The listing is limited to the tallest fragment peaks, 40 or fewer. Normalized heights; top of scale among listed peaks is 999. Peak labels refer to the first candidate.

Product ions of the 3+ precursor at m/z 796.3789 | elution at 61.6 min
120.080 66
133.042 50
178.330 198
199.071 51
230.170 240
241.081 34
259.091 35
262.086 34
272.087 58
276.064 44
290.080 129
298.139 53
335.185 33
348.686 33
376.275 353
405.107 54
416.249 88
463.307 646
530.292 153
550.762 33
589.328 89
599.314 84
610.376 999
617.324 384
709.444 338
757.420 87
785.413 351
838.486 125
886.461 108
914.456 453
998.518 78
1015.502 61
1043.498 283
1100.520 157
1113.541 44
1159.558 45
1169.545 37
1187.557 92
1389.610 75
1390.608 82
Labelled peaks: 376.275 = y1; 463.307 = y2; 610.376 = y3; 709.444 = y4; 838.486 = y5; 998.518 = y6; 1113.541 = y7; 416.249 = b1; 530.292 = b2; 617.324 = b3; 785.413 = b5; 914.456 = b6; 1043.498 = b7; 1100.520 = b8; 1187.557 = b9; 1389.610 = b11; 599.314 = b3-18; 1169.545 = b9-18; 589.328 = a3; 757.420 = a5; 886.461 = a6; 1015.502 = a7; 1159.558 = a9; 241.081 = EE-18 internal; 259.091 = EE internal; 262.086 = C(cam)E-28 internal; 276.064 = DC(cam) internal; 290.080 = C(cam)E internal; 298.139 = PAE internal; 405.107 = DC(cam)E internal; 120.080 = Imm-F; 133.042 = Imm-C(cam); 230.170 = cleaved tag; 1390.608 = b11 isotope
Peptide candidates:
#1 (tmt)-WNSPAEEGSSDC(cam)EVFSK(tmt) (prob. 0.99)
Modified residues: a TMT 6/10/11-plex tag on the N-terminus, carbamidomethylation on C12 and a TMT 6/10/11-plex tag on K17; Molecular formula: C97[13C]8H157N23[15N]2O36S; Monoisotopic mass: 2386.1153 Da; Error: -0.2 ppm; Intensity explained: 94%; Bonds covered: 15 of 16; Source protein: Heat shock 70 kDa protein 4 (HSPA4, P34932); Protein's organism: Homo sapiens; Neutral mass: 2386.115 Da

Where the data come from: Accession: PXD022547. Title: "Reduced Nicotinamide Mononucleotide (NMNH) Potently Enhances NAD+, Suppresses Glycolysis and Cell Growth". Sample source (organism): Homo sapiens. The sample: material: cultured cells. Peptides were produced with trypsin as the protease. Acquisition details: instrument Orbitrap Fusion Lumos, fragmentation HCD.